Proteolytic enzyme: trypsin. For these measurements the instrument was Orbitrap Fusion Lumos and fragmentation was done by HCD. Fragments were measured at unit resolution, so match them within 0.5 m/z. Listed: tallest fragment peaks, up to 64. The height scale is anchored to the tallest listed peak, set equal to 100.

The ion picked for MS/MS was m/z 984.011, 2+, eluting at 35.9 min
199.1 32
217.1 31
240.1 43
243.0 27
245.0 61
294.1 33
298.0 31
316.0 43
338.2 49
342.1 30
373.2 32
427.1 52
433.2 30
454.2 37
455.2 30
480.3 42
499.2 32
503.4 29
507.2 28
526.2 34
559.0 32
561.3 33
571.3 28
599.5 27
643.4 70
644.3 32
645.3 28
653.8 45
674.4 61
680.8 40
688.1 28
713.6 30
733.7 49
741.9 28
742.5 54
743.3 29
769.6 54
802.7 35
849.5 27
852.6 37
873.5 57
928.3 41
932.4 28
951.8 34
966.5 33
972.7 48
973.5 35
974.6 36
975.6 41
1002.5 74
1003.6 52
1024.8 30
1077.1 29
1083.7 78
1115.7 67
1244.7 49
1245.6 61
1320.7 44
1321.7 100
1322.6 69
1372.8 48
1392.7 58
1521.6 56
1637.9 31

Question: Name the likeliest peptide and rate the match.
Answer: [-17.0265]-QLLEQQEIEAQIKEER 99%

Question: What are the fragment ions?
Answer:
433.2: y3
561.3: y4
674.4: y5
873.5: y7
1002.5: y8
1115.7: y9
1244.7: y10
1372.8: y11
338.2: b3
852.6: b7
741.9: y12-H2O^2+
1003.6: y8 M+1